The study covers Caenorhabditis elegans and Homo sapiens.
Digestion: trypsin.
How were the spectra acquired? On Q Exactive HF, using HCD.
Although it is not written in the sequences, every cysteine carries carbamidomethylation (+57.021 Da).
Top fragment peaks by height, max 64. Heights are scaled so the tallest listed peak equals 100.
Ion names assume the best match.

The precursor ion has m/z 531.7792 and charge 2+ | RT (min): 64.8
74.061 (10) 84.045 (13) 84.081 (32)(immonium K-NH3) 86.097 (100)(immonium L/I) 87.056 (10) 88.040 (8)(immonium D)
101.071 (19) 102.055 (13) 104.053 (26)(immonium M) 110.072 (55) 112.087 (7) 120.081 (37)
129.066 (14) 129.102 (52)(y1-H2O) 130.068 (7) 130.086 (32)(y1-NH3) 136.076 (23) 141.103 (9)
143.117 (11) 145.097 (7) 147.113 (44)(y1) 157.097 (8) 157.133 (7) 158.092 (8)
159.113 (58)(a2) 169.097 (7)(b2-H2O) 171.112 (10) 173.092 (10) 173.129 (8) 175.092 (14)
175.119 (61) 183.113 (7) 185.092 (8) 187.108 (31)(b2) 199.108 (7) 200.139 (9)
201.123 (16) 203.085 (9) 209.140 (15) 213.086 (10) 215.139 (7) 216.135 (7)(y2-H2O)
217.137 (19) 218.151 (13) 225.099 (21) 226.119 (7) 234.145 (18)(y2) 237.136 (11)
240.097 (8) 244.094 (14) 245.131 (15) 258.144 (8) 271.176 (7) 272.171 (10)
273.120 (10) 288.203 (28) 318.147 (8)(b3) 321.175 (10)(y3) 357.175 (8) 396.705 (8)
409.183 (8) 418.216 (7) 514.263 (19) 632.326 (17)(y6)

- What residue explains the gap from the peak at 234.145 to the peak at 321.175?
  The interval measures 87.030 and matches serine (S), residue mass 87.032.

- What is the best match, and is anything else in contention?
  1. SVMIVPDSSK [0.99]

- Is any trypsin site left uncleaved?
  No missed cleavages.

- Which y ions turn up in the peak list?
  y1, y2, y3 and y6.